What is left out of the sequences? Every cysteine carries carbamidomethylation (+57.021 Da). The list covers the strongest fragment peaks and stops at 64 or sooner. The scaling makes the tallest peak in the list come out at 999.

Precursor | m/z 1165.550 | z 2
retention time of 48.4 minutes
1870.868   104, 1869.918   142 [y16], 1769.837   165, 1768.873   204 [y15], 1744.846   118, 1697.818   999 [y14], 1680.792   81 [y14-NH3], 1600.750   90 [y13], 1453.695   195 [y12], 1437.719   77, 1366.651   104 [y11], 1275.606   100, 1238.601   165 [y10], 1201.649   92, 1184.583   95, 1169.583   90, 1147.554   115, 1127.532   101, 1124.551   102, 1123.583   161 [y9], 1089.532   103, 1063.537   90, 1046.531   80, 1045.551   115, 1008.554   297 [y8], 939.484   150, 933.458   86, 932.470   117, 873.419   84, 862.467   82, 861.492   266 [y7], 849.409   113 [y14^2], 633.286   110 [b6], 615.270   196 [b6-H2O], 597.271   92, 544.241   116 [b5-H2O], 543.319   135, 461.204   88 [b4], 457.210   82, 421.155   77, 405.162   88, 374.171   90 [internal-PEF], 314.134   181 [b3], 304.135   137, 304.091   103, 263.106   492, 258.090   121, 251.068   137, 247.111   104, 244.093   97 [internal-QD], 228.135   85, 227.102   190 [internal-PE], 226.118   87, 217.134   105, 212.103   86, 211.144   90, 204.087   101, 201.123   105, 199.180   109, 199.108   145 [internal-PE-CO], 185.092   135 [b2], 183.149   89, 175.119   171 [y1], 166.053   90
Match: SPEFTAPFSQDDFPVEFTIR (99%)
Modified residues: none
Molecular formula: C108H152N24O34
Calculated mass: 2329.0903 Da
Bonds covered: 13 of 19
Residues whose order the peaks leave open: S1-P2, P14-I19

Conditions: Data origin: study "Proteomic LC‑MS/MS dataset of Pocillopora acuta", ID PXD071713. Sample source (organism): Pocillopora acuta. Experimental condition: material: whole larvae (pool of 10); time: planula larva. Protease for the digest: trypsin. Which instrument and fragmentation? Q Exactive HF and HCD.